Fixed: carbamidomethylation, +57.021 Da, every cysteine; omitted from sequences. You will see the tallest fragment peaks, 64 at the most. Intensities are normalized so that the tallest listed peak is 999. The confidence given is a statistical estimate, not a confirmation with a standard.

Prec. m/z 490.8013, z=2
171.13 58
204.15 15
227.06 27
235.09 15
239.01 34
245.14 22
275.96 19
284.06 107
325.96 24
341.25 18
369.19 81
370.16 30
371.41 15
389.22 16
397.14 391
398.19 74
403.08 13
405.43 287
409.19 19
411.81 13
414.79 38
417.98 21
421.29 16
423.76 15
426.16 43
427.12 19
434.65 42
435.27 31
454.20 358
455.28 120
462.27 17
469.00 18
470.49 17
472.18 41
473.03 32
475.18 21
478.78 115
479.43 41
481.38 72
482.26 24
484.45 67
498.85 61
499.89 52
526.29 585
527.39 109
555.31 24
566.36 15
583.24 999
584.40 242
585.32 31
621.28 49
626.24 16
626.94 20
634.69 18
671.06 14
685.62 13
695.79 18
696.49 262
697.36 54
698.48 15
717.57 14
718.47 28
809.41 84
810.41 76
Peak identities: 171.13 = b(2); 284.06 = b(3); 369.19 = a(4); 397.14 = b(4); 398.19 = b(4) isotope; 405.43 = y(9)++; 454.20 = b(5); 455.28 = b(5) isotope; 481.38 = prec-H2O++; 526.29 = y(6); 527.39 = y(6) isotope; 583.24 = y(7); 584.40 = y(7) isotope; 696.49 = y(8); 697.36 = y(8) isotope; 809.41 = y(9)
Best hit: AVLLGPPGAGK selected as M+1 (0.75); TPSIKGIHK (0.15)
Another sequence also explains some of the peaks.

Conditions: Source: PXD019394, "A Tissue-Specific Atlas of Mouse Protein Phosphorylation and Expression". The sample derives from Mus musculus. Sample conditions: run type: fraction series; material: testis; extract: phosphopeptides, SCX-IMAC enrichment; fraction: 7. Digestion enzyme: trypsin. Spectra were recorded on LTQ Orbitrap using CID fragmentation. The fragment scans are low resolution (about ±0.5 m/z).